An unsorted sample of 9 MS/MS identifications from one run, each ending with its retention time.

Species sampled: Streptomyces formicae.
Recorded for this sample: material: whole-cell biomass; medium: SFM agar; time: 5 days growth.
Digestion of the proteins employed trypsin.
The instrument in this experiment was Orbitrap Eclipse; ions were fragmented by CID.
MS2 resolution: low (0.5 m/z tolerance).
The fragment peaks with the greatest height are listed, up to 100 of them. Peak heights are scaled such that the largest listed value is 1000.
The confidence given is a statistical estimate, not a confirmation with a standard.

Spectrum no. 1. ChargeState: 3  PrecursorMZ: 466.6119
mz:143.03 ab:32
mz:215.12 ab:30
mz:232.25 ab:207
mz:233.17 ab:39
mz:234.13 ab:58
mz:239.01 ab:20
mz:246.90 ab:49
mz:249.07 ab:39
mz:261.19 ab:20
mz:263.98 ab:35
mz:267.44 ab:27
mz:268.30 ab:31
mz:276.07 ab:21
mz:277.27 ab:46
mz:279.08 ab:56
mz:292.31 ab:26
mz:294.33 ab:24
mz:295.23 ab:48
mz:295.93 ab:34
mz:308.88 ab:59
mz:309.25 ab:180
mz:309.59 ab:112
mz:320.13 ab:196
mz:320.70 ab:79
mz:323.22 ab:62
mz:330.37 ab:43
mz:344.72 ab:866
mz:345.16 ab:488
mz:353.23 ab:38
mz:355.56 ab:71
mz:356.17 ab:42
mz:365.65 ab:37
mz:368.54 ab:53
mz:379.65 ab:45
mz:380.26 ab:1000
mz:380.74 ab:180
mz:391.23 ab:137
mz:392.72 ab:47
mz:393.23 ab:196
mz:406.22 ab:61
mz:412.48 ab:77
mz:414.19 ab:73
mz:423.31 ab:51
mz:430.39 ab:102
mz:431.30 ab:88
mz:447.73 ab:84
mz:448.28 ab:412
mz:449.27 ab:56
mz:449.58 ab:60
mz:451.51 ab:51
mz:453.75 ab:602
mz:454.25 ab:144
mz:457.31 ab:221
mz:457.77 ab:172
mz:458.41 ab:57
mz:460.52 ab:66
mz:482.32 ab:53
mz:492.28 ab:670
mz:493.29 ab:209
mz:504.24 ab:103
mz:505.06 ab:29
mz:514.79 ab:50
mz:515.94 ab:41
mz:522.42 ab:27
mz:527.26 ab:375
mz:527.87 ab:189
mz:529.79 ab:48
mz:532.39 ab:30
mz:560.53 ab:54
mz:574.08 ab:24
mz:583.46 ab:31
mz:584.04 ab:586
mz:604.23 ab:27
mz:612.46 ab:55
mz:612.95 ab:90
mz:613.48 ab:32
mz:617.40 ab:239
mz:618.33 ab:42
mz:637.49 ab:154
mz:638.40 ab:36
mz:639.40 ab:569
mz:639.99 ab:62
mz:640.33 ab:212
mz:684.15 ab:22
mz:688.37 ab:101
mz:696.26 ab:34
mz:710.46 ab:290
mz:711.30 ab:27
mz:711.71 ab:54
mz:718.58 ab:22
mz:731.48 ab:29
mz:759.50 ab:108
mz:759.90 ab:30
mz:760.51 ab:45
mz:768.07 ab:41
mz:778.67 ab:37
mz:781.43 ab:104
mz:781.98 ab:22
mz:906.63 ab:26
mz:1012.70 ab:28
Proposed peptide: [+304.2071]-GAAIAAFFLGR (prob. 0.99)
Matched peaks:
* 215.12 = y2-NH3
* 232.25 = y2
* 309.25 = b4 2+
* 320.13 = y5 2+
* 344.72 = b5 2+
* 345.16 = y3
* 380.26 = b6 2+
* 391.23 = y7 2+
* 447.73 = y8 2+
* 453.75 = b7 2+
* 492.28 = y4
* 493.29 = y4 13C
* 504.24 = b3
* 505.06 = b3 13C
* 527.26 = b8 2+
* 584.04 = b9 2+
* 617.40 = b4
* 618.33 = b4 13C
* 639.40 = y5
* 688.37 = b5
* 710.46 = y6
* 711.30 = y6 13C
* 759.50 = b6
* 781.43 = y7
* 906.63 = b7
Recorded at 100.0 min

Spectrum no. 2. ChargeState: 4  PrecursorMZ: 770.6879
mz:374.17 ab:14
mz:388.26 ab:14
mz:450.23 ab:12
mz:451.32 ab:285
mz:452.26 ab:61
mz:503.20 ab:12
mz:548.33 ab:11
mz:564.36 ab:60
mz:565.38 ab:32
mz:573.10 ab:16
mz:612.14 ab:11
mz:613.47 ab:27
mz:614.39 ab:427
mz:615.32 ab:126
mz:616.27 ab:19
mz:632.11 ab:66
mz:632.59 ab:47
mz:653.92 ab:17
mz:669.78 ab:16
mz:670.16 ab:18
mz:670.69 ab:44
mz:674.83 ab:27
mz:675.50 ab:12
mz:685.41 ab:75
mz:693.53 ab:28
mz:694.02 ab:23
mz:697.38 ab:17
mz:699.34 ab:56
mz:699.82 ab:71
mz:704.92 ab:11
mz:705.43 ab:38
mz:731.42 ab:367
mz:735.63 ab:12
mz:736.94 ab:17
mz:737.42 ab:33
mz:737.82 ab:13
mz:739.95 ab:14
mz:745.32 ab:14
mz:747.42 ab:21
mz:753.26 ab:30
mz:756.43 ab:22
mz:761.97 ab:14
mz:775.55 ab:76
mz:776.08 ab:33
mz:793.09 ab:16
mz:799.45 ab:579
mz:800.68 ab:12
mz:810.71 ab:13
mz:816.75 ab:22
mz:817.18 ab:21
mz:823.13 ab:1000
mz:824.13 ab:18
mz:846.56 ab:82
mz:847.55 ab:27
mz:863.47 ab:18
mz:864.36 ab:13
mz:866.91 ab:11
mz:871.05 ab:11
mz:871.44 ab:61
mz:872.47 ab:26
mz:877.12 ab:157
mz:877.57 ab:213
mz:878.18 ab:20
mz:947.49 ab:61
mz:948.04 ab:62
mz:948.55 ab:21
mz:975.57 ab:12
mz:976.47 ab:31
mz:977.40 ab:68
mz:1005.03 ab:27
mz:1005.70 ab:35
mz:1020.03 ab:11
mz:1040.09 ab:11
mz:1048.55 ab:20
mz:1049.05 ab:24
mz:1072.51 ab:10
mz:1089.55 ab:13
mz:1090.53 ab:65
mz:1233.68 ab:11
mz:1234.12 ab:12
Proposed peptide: [+304.2071]-LTVEVPFEELK[+304.2071]DSLDAAYK[+304.2071] (prob. 0.99)
Matched peaks:
* 451.32 = y1
* 452.26 = y1 13C
* 614.39 = y2
* 615.32 = y2 13C
* 674.83 = b9 2+
* 685.41 = y3
* 731.42 = b10 2+
* 747.42 = b4
* 756.43 = y4
* 846.56 = b5
* 847.55 = b5 13C
* 871.44 = y5
* 872.47 = y5 13C
* 947.49 = b11 2+
* 1005.03 = b12 2+
* 1048.55 = b13 2+
* 1090.53 = b7
Recorded at 103.4 min

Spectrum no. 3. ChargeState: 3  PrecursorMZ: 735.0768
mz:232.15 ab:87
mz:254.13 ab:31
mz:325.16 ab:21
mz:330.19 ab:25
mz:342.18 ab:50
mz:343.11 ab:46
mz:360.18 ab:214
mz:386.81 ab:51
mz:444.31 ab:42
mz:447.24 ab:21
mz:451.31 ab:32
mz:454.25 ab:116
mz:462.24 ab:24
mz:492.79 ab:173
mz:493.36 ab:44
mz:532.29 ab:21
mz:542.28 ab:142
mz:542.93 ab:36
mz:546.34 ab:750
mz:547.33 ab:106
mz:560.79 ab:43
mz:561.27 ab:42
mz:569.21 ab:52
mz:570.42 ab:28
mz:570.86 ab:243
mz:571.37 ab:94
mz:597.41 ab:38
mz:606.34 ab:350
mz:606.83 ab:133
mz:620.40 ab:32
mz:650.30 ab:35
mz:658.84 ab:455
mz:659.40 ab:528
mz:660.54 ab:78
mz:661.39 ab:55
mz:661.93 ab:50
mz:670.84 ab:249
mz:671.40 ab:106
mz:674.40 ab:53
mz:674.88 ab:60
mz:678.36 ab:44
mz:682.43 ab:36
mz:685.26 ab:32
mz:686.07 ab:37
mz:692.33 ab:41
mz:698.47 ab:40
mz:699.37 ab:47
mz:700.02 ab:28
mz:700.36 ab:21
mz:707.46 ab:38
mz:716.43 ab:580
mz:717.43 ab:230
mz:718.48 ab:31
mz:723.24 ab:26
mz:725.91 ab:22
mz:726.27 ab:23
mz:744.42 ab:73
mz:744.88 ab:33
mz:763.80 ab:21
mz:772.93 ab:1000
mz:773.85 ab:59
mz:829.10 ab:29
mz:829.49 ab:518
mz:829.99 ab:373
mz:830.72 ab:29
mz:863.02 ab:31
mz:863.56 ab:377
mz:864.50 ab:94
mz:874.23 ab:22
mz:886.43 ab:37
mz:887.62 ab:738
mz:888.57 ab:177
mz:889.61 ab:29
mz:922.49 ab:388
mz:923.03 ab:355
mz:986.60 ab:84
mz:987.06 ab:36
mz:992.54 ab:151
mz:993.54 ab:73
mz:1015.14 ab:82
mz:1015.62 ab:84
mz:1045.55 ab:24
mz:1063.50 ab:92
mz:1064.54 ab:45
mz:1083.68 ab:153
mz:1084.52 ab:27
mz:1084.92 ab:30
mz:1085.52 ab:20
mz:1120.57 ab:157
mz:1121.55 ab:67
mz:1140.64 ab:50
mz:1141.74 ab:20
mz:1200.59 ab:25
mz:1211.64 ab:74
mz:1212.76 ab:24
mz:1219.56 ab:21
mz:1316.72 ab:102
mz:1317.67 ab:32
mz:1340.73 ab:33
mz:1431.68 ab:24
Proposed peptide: [+304.2071]-AAVLLDPVGAEFGLWQGR (prob. 0.99)
Matched peaks:
* 232.15 = y2
* 342.18 = y3-H2O
* 360.18 = y3
* 447.24 = b2
* 492.79 = b7 2+
* 532.29 = y9 2+
* 546.34 = y4
* 547.33 = y4 13C
* 560.79 = y10 2+
* 570.86 = b9 2+
* 606.34 = b10 2+
* 658.84 = y12 2+
* 659.40 = y5
* 660.54 = y5 13C
* 670.84 = b11 2+
* 699.37 = y6-NH3
* 716.43 = y6
* 717.43 = y6 13C
* 772.93 = y14 2+ or b13 2+
* 829.49 = y15 2+ or b14 2+
* 863.56 = y7
* 864.50 = y7 13C
* 887.62 = b6
* 888.57 = b6 13C
* 922.49 = b15 2+
* 986.60 = b16 2+
* 992.54 = y8
* 993.54 = y8 13C
* 1015.14 = b17 2+
* 1045.55 = y9-H2O
* 1063.50 = y9
* 1064.54 = y9 13C
* 1083.68 = b8
* 1084.52 = b8 13C
* 1120.57 = y10
* 1121.55 = y10 13C
* 1140.64 = b9
* 1141.74 = b9 13C
* 1219.56 = y11
* 1316.72 = y12
* 1317.67 = y12 13C
* 1340.73 = b11
* 1431.68 = y13
Recorded at 104.0 min

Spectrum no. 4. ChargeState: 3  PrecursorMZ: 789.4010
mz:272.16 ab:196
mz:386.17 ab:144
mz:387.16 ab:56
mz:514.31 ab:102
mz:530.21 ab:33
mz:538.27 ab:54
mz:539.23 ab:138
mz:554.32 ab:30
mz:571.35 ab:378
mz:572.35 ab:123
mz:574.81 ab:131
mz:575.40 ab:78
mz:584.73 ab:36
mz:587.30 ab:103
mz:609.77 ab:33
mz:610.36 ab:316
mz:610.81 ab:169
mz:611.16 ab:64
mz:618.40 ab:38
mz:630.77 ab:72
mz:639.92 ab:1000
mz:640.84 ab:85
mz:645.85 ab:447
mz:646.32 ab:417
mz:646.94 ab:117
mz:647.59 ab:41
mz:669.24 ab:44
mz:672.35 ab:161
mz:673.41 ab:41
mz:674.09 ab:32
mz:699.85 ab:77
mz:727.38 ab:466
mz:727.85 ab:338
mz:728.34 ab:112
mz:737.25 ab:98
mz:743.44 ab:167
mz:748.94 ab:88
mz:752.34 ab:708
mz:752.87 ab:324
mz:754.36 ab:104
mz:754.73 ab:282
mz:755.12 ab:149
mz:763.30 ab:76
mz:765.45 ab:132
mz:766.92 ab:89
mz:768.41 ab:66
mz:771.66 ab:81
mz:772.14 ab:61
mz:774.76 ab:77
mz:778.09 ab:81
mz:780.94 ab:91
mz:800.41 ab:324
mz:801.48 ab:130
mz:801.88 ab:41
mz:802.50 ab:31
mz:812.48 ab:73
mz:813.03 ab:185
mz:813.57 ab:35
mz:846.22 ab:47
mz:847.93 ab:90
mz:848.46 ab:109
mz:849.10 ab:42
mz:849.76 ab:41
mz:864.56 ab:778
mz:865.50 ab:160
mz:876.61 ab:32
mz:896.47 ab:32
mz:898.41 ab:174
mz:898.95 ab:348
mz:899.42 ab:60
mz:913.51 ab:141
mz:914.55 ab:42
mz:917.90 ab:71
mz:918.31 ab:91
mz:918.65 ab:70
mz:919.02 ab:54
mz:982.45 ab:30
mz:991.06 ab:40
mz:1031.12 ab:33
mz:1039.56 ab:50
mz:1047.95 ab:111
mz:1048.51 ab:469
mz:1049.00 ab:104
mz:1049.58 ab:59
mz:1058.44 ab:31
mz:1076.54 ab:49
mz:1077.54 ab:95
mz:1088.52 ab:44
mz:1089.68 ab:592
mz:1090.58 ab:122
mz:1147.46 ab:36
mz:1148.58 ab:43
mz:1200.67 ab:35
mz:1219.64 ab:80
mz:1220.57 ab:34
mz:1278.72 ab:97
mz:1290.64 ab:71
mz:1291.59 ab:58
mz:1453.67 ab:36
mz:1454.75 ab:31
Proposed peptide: [+304.2071]-VSEEAGEAAAAYIGATGQNPR (prob. 0.99)
Matched peaks:
* 272.16 = y2
* 386.17 = y3
* 514.31 = y4
* 539.23 = y10 2+ or b8 2+
* 554.32 = y5-NH3
* 571.35 = y5
* 572.35 = y5 13C
* 610.81 = b10 2+
* 646.32 = b11 2+
* 672.35 = y6
* 673.41 = y6 13C
* 727.38 = b12 2+
* 743.44 = y7
* 800.41 = y8
* 801.48 = y8 13C
* 812.48 = b14 2+
* 847.93 = b15 2+
* 896.47 = y9-NH3
* 898.95 = b16 2+
* 913.51 = y9
* 914.55 = y9 13C
* 991.06 = b18 2+
* 1048.51 = b19 2+
* 1076.54 = y10
* 1077.54 = b8
* 1148.58 = b9
* 1219.64 = b10
* 1220.57 = b10 13C
* 1290.64 = b11
* 1291.59 = b11 13C
* 1453.67 = b12
* 1454.75 = b12 13C
Recorded at 72.2 min

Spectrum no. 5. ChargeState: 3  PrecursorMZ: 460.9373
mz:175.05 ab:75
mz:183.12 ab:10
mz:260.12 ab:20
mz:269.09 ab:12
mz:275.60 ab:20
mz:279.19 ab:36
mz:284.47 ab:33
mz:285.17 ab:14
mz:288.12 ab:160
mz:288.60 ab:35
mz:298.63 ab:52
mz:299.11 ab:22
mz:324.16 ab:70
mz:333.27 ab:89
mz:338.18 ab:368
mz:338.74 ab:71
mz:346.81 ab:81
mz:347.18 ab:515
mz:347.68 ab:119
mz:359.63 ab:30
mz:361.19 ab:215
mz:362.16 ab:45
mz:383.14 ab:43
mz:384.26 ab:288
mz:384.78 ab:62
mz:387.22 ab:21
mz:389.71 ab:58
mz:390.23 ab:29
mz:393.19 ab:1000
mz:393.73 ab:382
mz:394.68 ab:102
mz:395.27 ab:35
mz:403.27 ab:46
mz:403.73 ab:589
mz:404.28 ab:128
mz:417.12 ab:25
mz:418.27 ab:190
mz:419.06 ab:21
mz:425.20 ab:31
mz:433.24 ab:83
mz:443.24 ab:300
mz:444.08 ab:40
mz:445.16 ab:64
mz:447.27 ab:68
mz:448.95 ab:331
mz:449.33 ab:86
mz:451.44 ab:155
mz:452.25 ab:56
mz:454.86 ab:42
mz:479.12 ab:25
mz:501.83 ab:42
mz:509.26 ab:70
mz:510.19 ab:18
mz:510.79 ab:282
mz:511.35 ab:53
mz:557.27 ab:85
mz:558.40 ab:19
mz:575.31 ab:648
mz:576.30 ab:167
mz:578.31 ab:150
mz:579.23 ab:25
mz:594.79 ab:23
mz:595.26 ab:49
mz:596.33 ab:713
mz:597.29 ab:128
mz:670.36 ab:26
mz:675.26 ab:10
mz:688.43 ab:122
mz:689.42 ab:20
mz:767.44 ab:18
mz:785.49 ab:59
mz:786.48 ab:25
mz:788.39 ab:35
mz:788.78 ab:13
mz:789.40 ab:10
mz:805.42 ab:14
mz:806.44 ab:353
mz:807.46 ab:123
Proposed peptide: [+304.2071]-FGSPLLTWR (prob. 0.99)
Matched peaks:
* 175.05 = y1
* 288.12 = y4 2+
* 338.18 = b4-H2O 2+
* 347.18 = b4 2+
* 361.19 = y2
* 362.16 = y2 13C
* 384.26 = y6-H2O 2+
* 393.19 = y6 2+
* 403.73 = b5 2+
* 445.16 = y3-NH3
* 451.44 = b6-H2O 2+
* 509.26 = b2
* 510.19 = b2 13C
* 510.79 = b7 2+
* 557.27 = y4-H2O
* 558.40 = y4-H2O 13C
* 575.31 = y4
* 576.30 = y4 13C
* 578.31 = b3-H2O
* 579.23 = b3-H2O 13C
* 596.33 = b3
* 597.29 = b3 13C
* 688.43 = y5
* 689.42 = y5 13C
* 785.49 = y6
* 786.48 = y6 13C
* 806.44 = b5
* 807.46 = b5 13C
Recorded at 90.7 min

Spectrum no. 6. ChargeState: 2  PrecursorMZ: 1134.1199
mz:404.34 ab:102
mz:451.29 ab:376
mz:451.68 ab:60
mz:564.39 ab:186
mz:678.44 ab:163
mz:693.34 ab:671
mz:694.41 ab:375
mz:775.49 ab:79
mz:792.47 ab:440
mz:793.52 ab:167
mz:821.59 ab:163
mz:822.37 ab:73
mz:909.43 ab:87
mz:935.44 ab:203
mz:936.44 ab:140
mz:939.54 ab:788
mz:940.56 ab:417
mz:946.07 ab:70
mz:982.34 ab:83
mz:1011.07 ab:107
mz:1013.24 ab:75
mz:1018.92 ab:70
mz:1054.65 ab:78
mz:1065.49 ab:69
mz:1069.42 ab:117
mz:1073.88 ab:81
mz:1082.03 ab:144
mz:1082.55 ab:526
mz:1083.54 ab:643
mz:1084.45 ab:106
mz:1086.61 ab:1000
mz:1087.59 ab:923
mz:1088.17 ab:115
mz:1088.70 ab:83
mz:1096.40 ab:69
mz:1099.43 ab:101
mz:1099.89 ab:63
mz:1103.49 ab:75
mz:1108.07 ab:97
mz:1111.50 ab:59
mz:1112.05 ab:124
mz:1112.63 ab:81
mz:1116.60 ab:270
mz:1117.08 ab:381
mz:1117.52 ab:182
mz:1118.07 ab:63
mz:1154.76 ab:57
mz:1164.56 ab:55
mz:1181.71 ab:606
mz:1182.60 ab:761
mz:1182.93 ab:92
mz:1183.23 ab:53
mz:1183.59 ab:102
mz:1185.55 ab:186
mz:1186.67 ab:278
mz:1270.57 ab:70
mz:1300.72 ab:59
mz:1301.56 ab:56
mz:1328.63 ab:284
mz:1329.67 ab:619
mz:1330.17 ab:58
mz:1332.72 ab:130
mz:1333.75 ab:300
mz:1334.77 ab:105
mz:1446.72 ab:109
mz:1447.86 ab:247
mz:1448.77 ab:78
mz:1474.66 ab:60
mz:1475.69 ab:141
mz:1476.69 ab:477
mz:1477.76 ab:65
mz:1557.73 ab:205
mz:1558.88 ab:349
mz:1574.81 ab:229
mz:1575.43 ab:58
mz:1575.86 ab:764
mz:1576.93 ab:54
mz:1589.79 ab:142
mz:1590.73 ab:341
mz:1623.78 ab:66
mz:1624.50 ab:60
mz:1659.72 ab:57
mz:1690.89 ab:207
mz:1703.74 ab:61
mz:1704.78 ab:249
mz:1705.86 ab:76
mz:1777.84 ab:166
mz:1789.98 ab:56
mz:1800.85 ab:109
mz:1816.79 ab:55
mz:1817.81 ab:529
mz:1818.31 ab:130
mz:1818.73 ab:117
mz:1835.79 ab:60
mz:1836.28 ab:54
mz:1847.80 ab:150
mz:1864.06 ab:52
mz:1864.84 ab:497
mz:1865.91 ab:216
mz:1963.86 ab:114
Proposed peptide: [+304.2071]-VSSDQNFVFFNNLK[+304.2071] (prob. 0.99)
Matched peaks:
* 404.34 = b1
* 451.29 = y1
* 564.39 = y2
* 678.44 = y3
* 693.34 = b4
* 694.41 = b4 13C
* 775.49 = y4-NH3
* 792.47 = y4
* 793.52 = y4 13C
* 821.59 = b5
* 935.44 = b6
* 936.44 = b6 13C
* 939.54 = y5
* 940.56 = y5 13C
* 1065.49 = b7-NH3
* 1082.55 = b7
* 1086.61 = y6
* 1164.56 = b8-NH3
* 1181.71 = b8
* 1185.55 = y7
* 1300.72 = a9
* 1328.63 = b9
* 1332.72 = y8
* 1446.72 = y9
* 1475.69 = b10
* 1557.73 = y10-NH3
* 1574.81 = y10
* 1589.79 = b11
* 1703.74 = b12
* 1816.79 = b13
* 1864.06 = y13
Recorded at 89.7 min

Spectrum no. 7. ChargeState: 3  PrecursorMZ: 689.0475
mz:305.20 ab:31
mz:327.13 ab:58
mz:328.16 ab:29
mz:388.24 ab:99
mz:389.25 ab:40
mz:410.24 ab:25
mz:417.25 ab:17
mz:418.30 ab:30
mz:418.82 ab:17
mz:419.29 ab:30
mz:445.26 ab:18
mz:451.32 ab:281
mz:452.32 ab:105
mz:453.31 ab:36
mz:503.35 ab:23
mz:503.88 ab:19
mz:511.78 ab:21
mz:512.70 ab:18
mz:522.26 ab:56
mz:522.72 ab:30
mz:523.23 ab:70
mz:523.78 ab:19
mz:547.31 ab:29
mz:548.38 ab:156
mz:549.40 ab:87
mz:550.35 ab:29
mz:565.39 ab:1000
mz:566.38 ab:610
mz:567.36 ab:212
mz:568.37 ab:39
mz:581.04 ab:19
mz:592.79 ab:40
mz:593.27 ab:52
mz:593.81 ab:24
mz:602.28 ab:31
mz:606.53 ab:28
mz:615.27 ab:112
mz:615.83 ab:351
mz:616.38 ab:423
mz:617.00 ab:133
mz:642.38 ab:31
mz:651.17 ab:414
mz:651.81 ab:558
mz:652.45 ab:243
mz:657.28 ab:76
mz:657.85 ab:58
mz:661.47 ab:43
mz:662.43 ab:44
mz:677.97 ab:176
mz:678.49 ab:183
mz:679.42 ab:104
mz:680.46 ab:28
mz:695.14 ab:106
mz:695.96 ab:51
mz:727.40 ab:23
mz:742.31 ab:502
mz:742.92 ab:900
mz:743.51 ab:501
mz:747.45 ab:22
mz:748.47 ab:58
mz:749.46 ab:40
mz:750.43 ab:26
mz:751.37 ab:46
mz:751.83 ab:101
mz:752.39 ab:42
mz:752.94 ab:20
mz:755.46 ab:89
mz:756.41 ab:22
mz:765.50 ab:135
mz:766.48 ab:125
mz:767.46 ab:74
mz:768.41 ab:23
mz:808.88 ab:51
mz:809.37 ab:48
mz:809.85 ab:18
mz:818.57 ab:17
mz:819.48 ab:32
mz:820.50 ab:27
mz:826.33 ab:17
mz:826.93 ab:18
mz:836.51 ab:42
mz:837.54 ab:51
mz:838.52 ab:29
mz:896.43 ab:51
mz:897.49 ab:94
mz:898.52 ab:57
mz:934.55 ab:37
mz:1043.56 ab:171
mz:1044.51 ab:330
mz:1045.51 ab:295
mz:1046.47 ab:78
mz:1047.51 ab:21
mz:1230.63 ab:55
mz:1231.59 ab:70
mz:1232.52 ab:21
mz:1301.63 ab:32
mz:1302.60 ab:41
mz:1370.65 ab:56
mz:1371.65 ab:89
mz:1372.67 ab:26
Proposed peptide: [+304.2071]-LSFDEFWASLNK[+304.2071] (prob. 0.99)
Matched peaks:
* 418.30 = b1
* 451.32 = y1
* 452.32 = y1 13C
* 511.78 = y6 2+
* 522.26 = b6 2+
* 548.38 = y2-NH3
* 565.39 = y2
* 615.27 = b7 2+
* 651.17 = b8 2+
* 652.45 = b3
* 661.47 = y3-NH3
* 678.49 = y3
* 679.42 = y3 13C
* 747.45 = y4-H2O
* 748.47 = y4-NH3
* 765.50 = y4
* 819.48 = y5-NH3
* 836.51 = y5
* 896.43 = b5
* 1043.56 = b6
Recorded at 102.9 min

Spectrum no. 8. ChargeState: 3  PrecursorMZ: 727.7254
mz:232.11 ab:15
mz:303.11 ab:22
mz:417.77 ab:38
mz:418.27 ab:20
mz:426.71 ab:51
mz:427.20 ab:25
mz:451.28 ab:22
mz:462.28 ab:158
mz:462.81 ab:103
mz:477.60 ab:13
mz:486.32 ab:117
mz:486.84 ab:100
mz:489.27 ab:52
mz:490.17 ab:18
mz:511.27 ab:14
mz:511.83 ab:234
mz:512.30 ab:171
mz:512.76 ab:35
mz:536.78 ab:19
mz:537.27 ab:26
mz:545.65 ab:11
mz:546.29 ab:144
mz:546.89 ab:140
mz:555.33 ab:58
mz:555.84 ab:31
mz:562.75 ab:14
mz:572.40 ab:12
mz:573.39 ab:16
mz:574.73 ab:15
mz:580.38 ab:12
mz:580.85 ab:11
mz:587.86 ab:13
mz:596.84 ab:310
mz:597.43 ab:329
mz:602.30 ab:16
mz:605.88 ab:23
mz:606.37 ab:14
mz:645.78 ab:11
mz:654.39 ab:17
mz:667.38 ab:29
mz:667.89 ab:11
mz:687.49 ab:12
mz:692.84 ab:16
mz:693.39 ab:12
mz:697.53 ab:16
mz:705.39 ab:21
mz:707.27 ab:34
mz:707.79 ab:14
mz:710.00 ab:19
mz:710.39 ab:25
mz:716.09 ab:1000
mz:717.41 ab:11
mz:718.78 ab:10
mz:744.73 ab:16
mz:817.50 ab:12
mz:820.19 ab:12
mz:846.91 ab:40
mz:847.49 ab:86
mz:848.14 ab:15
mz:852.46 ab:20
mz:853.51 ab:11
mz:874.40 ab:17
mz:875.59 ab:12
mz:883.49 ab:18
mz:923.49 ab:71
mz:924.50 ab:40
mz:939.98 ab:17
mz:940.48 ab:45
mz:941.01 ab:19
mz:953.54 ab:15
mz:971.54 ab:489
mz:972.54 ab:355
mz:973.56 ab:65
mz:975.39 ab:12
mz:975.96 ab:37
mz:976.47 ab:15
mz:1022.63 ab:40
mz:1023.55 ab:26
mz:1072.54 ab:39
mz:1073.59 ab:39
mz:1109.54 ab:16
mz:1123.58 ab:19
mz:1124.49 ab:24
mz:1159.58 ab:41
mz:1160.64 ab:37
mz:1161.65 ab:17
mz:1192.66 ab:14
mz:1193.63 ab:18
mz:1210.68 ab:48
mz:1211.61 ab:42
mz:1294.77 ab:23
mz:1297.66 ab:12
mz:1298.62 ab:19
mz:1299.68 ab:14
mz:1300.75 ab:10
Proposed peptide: [+304.2071]-AIDTFAVSTPGTNIWAGR (prob. 0.99)
Matched peaks:
* 303.11 = y3
* 462.28 = b6 2+
* 486.32 = y9 2+
* 511.83 = b7 2+
* 537.27 = y10 2+
* 596.84 = b9-H2O 2+
* 605.88 = b9 2+
* 705.39 = b4
* 923.49 = b6
* 924.50 = b6 13C
* 971.54 = y9
* 972.54 = y9 13C
* 1022.63 = b7
* 1023.55 = b7 13C
* 1072.54 = y10
* 1159.58 = y11
* 1160.64 = y11 13C
* 1210.68 = b9
* 1211.61 = b9 13C
Recorded at 86.6 min

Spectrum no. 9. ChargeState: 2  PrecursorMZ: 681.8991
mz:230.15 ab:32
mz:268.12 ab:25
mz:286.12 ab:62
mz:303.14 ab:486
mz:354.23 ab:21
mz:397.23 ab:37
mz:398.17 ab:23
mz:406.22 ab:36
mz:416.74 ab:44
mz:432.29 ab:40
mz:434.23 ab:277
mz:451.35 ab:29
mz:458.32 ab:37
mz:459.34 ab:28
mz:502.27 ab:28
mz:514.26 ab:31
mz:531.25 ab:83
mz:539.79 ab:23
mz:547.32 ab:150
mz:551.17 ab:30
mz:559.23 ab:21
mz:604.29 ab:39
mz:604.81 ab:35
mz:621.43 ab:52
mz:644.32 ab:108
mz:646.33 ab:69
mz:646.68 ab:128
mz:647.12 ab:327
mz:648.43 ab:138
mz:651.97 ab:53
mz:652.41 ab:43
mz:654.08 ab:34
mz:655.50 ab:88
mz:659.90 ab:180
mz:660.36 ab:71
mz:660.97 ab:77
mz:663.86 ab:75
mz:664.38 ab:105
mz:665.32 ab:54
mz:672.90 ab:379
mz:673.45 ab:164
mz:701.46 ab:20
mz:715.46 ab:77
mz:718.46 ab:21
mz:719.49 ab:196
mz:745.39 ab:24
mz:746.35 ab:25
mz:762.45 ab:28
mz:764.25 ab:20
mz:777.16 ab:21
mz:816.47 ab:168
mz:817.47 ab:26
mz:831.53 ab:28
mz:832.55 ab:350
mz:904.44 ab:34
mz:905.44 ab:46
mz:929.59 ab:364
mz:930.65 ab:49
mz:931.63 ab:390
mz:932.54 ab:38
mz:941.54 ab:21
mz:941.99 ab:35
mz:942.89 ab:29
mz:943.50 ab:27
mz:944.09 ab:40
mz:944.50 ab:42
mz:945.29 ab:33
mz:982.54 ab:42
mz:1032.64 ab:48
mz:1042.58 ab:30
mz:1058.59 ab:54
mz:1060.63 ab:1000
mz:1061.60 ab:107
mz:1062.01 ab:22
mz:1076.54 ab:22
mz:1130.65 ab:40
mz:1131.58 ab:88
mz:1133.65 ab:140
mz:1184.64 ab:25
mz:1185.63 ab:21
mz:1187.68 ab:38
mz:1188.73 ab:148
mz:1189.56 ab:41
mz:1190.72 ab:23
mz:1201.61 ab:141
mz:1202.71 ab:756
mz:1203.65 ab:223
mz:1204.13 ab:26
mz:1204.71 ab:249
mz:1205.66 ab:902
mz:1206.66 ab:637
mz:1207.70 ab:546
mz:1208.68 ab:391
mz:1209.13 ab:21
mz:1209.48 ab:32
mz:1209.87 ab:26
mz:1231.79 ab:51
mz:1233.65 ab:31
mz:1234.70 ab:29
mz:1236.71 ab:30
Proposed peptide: [+304.2071]-ELTALVEQR (prob. 0.99)
Matched peaks:
* 303.14 = y2
* 406.22 = a1
* 432.29 = y3
* 434.23 = b1
* 514.26 = y4-NH3
* 531.25 = y4
* 547.32 = b2
* 644.32 = y5
* 648.43 = b3
* 672.90 = prec-H2O 2+
* 701.46 = b4-H2O
* 715.46 = y6
* 719.49 = b4
* 816.47 = y7
* 817.47 = y7 13C
* 832.55 = b5
* 929.59 = y8
* 930.65 = y8 13C
* 931.63 = b6
* 932.54 = b6 13C
* 1032.64 = a7
* 1042.58 = b7-H2O
* 1060.63 = b7
* 1061.60 = b7 13C
* 1188.73 = b8
* 1189.56 = b8 13C
Recorded at 71.8 min